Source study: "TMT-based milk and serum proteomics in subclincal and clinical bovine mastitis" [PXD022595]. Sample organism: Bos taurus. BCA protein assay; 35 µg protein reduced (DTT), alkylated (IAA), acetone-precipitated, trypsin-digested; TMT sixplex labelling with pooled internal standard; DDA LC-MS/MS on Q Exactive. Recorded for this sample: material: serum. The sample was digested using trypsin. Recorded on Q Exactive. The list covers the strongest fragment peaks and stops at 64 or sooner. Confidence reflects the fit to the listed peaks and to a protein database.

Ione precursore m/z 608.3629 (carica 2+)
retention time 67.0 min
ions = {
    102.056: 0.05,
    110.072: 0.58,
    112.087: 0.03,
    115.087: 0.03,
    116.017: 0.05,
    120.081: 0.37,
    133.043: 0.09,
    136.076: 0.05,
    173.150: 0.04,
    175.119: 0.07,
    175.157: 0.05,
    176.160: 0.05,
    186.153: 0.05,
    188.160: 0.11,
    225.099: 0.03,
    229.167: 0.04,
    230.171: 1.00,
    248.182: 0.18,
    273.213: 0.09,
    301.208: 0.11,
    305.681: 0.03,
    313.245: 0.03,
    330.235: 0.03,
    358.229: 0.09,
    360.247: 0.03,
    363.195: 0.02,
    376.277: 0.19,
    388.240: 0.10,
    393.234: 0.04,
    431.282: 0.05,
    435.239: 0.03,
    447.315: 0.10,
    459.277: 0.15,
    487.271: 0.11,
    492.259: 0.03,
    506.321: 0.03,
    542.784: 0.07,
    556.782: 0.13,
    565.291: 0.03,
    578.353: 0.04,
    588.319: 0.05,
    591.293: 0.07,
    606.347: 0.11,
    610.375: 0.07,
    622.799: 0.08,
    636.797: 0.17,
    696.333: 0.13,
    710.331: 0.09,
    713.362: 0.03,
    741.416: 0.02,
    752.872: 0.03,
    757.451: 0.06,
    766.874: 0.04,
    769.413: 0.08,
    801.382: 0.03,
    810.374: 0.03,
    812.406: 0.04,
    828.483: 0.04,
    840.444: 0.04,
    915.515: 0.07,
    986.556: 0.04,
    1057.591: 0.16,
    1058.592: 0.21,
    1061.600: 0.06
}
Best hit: (+229.16)-ASAFYAK(+229.16)
ID confidence: 99%
Modified residues: a TMT 6/10/11-plex tag on the N-terminus and a TMT 6/10/11-plex tag on K7
Monoisotopic mass: 1214.7065 Da
Error: +3.9 ppm
Matched intensity: 45%
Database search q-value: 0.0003
Source protein: Apolipoprotein B (APOB, E1BNR0)
Location: 1489-1495
Stretches of unproven order: none
Identified fragments:
* 376.277 = y1
* 447.315 = y2
* 610.375 = y3
* 757.451 = y4
* 828.483 = y5
* 915.515 = y6
* 301.208 = b1
* 388.240 = b2
* 459.277 = b3
* 606.347 = b4
* 769.413 = b5
* 840.444 = b6
* 273.213 = a1
* 360.247 = a2
* 431.282 = a3
* 578.353 = a4
* 741.416 = a5
* 120.081 = immonium F
* 136.076 = immonium Y
* 230.171 = cleaved tag